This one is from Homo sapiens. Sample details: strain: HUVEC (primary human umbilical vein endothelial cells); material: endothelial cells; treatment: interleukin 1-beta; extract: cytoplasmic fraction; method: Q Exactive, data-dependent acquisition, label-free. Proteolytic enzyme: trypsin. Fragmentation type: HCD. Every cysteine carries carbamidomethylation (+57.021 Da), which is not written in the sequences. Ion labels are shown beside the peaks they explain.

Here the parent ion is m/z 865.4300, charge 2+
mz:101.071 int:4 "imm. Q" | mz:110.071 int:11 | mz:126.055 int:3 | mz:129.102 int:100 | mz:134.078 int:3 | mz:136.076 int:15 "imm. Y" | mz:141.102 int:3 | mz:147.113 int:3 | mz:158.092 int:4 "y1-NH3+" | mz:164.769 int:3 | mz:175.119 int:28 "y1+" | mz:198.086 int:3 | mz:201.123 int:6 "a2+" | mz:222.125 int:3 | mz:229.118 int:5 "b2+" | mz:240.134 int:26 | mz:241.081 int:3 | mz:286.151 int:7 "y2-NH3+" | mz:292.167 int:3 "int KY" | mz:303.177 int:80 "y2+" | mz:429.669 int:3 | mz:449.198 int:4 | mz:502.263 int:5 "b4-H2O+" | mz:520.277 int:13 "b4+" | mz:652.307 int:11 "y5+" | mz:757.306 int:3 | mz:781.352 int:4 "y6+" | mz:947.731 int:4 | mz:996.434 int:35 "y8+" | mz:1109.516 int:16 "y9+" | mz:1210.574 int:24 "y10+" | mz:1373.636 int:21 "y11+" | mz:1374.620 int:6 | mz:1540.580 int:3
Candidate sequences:
* VEKYTISQEAYDQR [fairly high, 90%]
Elemental formula: C75H116N20O27 | Share of listed intensity explained: 60%